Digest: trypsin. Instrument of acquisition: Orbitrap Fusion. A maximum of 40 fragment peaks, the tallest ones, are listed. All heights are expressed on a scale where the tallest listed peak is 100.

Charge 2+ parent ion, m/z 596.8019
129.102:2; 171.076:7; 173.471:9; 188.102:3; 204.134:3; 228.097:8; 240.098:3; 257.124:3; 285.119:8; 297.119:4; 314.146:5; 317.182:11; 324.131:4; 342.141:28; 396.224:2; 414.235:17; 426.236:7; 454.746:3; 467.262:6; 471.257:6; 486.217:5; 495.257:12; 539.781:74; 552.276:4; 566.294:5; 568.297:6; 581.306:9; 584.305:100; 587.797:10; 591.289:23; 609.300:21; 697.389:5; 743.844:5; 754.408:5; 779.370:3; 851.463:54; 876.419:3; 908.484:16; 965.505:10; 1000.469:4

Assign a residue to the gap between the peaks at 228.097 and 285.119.
With a residue mass of 57.021, glycine (G) matches the gap of 57.022.

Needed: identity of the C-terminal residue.
Lysine (K).

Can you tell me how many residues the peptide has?
Residue count: 14.

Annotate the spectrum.
y2 = 204.13, y3 = 317.18, y4 = 414.24, y5 = 471.26, y6 = 584.31, y7 = 697.39, y8 = 754.41, y9 = 851.46, y9^2+ = 426.24, y10 = 908.48, y10^2+ = 454.75, y11 = 965.51, y12^2+ = 539.78, y13^2+ = 568.30, b3 = 228.10, b4 = 285.12, b5 = 342.14, b8 = 609.30, b10 = 779.37, b11 = 876.42, y1-H2O = 129.10, y4-H2O = 396.22, b5-H2O = 324.13, b8-H2O = 591.29, a4 = 257.12, a5 = 314.15, a8 = 581.31, precursor-H2O^2+ = 587.80, internal GP[+15.9949] = 171.08, internal P[+15.9949]GGPGL = 495.26

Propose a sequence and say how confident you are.
GGP[+15.9949]GGPGLP[+15.9949]GPP[+15.9949]GK
Confidence: 0.90
Alternative assignments: none close

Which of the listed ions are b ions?
b3, b4, b5, b8, b10 and b11.

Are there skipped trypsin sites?
Zero.

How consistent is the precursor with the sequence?
The deviation from the calculated m/z of 596.8015 is +0.7 ppm.

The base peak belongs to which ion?
m/z: 584.305 | Ion: y6 | Description: the last 6 residues (PGPPGK), charge 1+